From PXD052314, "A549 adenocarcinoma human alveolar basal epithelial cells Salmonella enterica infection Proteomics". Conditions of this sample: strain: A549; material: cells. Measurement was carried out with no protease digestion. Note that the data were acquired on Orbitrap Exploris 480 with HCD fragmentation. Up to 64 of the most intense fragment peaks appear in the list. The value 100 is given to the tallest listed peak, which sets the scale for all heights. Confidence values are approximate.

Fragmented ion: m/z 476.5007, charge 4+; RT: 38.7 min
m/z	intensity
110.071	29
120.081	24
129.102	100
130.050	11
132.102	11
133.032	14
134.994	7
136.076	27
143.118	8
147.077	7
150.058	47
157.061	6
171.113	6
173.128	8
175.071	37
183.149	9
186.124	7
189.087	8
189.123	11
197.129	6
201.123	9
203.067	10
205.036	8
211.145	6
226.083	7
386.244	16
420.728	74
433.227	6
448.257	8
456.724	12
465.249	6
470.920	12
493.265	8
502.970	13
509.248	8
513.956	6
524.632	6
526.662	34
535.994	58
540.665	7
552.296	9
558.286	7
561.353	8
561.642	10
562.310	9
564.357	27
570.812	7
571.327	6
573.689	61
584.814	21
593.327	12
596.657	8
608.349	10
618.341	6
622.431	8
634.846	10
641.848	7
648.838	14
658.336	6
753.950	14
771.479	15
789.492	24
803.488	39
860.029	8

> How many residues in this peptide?
Its length is 17 residues.

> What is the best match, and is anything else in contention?
1. DSEDKDKEGKPLLKAVM (0.99)

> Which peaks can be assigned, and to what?
150.06 y1 | 175.07 a2 | 203.07 b2 | 386.24 y7++ | 448.26 y4 | 524.63 y14+++ | 552.30 b15+++ | 596.66 y16+++ | 771.48 y7

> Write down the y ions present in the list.
y1, y4, y7, y14 and y16.

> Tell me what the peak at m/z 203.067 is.
The signal at m/z 203.067 corresponds to b2, namely the first 2 residues (DS), charge 1+.

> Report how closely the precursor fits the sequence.
The theoretical value, m/z 476.5015, yields a relative error of -1.6 ppm.